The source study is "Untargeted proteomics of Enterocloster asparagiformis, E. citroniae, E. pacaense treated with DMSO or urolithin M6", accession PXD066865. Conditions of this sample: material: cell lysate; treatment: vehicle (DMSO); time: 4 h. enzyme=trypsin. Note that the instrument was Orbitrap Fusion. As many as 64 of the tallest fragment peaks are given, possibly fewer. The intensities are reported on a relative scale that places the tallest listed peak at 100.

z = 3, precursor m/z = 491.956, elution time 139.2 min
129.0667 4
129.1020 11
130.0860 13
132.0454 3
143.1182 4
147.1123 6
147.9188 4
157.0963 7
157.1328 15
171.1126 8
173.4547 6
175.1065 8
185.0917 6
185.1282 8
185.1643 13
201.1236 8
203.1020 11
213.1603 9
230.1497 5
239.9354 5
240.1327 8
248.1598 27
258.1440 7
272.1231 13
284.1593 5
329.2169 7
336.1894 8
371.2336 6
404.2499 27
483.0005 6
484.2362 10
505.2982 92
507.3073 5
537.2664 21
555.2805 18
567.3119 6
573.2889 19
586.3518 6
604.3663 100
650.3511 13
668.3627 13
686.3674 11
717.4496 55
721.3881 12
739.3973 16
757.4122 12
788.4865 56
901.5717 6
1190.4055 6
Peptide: TTVAEALALVTGVTK
Probability: 99%
Modified residues: none
Share of listed intensity explained: 86%
Cleavages seen: 9 of 14
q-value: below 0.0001
Order not fixed by the main ion series: V3-A6, G12-V13
Labelled peaks: 129.1020 y_1-H2O, 130.0860 y_1-NH3, 143.1182 VA-CO internal, 147.1123 y_1, 157.0963 GV internal, 157.1328 AL-CO internal, 171.1126 VA internal, 175.1065 a_2, 185.0917 b_2-H2O, 185.1282 AL internal, 185.1643 LV-CO internal, 201.1236 TV internal, 203.1020 b_2, 213.1603 LV internal, 230.1497 y_2-H2O, 240.1327 VTG-H2O internal, 248.1598 y_2, 258.1440 VTG internal, 272.1231 AEA internal, 284.1593 b_3-H2O, 329.2169 y_3-H2O, 404.2499 y_4, 484.2362 b_5-H2O, 505.2982 y_5, 555.2805 b_6-H2O, 573.2889 b_6, 586.3518 y_6-H2O, 604.3663 y_6, 668.3627 b_7-H2O, 686.3674 b_7, 717.4496 y_7, 739.3973 b_8-H2O, 757.4122 b_8, 788.4865 y_8, 901.5717 y_9